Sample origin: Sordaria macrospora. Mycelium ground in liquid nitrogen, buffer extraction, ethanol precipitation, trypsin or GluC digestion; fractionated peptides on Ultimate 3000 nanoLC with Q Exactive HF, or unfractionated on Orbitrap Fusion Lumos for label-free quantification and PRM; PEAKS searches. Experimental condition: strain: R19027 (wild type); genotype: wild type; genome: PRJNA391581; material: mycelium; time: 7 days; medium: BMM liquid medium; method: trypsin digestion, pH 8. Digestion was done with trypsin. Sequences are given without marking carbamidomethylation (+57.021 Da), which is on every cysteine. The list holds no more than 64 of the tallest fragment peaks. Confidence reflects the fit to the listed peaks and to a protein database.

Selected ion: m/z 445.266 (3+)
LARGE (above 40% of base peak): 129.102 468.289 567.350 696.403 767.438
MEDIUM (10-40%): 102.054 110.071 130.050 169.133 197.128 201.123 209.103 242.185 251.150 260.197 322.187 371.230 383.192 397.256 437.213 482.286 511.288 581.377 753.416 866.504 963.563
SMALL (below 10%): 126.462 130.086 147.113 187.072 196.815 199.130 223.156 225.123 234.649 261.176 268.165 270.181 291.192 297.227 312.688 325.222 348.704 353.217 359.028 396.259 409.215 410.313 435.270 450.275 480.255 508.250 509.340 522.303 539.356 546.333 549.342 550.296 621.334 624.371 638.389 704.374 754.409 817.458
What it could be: {"[Acetyl]-SLKPVADLAHLK": 0.99}
PTMs: acetylation on the N-terminus
Explained intensity: 77%
Bond coverage: 10 of 11
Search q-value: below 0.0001
Fragment annotation: y(1) at 147.113, y(2) at 260.197, y(3) at 397.256, y(3)^2 at 199.130, y(5) at 581.377, y(5)^2 at 291.192, y(6) at 696.403, y(6)^2 at 348.704, y(7) at 767.438, y(9) at 963.563, y(9)^2 at 482.286, y(10)^2 at 546.333, b(1) at 130.050, b(3) at 371.230, b(5) at 567.350, b(6) at 638.389, b(7) at 753.416, b(8) at 866.504, y(1)-H2O at 129.102, y(1)-NH3 at 130.086, y(2)-H2O at 242.185, b(2)-H2O at 225.123, b(3)-H2O at 353.217, b(4)-H2O at 450.275, b(5)-H2O at 549.342, a(1) at 102.054, a(5) at 539.356, internal-PV-CO at 169.133, internal-AD at 187.072, internal-PV at 197.128, internal-AH at 209.103, internal-HL-CO at 223.156, internal-HL at 251.150, internal-PVA at 268.165, internal-LAH at 322.187, internal-KPV at 325.222, internal-PVAD at 383.192, internal-KPVA at 396.259, internal-LAHL at 435.270, internal-DLAH at 437.213, Imm-H at 110.071